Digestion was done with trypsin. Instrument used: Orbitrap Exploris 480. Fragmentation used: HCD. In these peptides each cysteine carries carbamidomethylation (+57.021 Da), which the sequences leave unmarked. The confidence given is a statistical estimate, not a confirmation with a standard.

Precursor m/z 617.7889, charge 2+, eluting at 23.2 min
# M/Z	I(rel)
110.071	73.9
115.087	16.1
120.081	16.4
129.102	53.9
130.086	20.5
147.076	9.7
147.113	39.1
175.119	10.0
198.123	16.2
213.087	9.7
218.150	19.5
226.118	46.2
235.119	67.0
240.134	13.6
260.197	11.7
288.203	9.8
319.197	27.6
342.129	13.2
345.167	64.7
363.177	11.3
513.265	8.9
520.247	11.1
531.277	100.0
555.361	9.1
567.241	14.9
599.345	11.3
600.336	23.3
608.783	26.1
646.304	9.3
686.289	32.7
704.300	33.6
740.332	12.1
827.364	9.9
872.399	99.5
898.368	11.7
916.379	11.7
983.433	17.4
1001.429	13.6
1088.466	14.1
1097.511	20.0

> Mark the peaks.
- 147.113: y1
- 218.150: y2
- 319.197: y3
- 531.277: y5
- 646.304: y6
- 872.399: y8
- 1097.511: y10
- 235.119: b2
- 363.177: b3
- 704.300: b6
- 916.379: b8
- 1088.466: b10
- 129.102: y1-18
- 130.086: y1-17
- 513.265: y5-18
- 983.433: y9-17
- 345.167: b3-18
- 686.289: b6-18
- 898.368: b8-18
- 608.783: p-18(2+)
- 198.123: int. PQ-28
- 213.087: int. DP
- 226.118: int. PQ
- 342.129: int. PED
- 567.241: int. PQPED
- 110.071: imm(H)

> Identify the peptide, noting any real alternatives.
HPQPEDPDTAK
Confidence: secure